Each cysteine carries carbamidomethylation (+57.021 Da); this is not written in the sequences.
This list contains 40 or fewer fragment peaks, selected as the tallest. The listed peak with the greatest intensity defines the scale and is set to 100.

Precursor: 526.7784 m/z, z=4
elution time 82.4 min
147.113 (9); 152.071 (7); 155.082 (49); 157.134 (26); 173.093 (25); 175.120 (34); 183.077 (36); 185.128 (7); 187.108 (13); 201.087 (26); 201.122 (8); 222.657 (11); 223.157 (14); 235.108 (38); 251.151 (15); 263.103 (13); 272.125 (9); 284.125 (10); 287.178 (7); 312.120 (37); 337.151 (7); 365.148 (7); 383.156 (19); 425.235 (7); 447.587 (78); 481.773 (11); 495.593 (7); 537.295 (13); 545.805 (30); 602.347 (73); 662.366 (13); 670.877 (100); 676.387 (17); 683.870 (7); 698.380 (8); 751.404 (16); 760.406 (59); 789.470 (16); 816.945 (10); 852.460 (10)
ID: no confident match

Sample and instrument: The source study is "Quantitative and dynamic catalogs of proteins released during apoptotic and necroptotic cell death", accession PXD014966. The sample analysed here came from Homo sapiens. Sample details: time: 3 h; method: label-free. The proteins had been digested by trypsin. Frag. method: HCD.